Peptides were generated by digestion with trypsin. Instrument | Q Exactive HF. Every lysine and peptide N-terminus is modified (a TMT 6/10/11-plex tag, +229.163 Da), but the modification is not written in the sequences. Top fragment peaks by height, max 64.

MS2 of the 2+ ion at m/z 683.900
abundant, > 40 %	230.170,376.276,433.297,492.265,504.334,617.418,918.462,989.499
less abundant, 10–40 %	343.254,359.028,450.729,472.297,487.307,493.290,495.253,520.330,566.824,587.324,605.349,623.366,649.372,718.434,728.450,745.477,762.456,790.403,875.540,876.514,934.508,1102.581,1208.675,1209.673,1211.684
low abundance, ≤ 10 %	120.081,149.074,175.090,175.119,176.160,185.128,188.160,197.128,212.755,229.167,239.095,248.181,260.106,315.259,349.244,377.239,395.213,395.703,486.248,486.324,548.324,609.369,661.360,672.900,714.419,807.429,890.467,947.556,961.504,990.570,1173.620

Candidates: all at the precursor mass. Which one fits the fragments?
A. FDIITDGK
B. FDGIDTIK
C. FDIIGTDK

Answer: A
Matched ions (b and y): 12 for A, 5 for B and 10 for C.

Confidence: very high
Interpreted peaks: imm(F) (120.081), cleaved tag (230.170), a1+ (349.244), y1+ (376.276), b1+ (377.239), y2+ (433.297), b2+ (492.265), y3+ (548.324), b3+ (605.349), y4+ (649.372), b4+ (718.434), y5+ (762.456), y6+ (875.540), b6+ (934.508), y7+ (990.570)